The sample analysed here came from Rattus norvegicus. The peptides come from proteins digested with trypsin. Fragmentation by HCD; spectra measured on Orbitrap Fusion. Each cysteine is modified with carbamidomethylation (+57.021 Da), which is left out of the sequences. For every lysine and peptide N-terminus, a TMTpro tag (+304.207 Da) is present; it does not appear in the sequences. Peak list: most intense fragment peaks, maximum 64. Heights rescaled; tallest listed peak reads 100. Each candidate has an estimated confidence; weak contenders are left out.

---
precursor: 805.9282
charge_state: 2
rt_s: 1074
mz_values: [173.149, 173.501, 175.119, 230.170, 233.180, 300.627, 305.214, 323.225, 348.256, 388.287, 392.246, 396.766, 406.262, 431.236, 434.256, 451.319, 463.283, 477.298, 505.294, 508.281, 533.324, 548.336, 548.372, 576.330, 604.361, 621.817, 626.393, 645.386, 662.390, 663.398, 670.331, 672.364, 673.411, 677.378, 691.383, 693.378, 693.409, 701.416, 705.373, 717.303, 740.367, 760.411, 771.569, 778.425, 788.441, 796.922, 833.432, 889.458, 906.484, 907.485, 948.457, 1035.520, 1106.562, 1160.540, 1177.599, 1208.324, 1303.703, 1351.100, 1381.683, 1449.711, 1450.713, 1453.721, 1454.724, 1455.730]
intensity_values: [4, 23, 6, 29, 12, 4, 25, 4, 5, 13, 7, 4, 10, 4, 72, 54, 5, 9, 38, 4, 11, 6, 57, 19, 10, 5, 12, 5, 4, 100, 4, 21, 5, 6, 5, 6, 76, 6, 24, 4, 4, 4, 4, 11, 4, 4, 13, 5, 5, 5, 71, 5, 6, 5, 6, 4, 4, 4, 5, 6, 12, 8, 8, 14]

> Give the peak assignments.
451.319  y(1) +K
663.398  y(3) +PD
778.425  y(4) +D
906.484  y(5) +Q
1035.520  y(6) +E
1106.562  y(7) +A
1177.599  y(8) +A
434.256  b(1) +E
505.294  b(2) +A
576.330  b(3) +A
705.373  b(4) +E
833.432  b(5) +Q
948.457  b(6) +D
1160.540  b(8) +PD
645.386  y(3)-H2O
760.411  y(4)-H2O
889.458  y(5)-NH3
406.262  a(1)
477.298  a(2)
548.336  a(3)
677.378  a(4)
796.922  precursor-H2O++
305.214  cleaved tag
907.485  y(5) isotope

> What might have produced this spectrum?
{"EAAEQDPDK": "99%"}

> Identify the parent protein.
Crooked neck-like protein 1 (Crnkl1, P63155), residues 672 to 680; number of other genes with the same peptide: 1.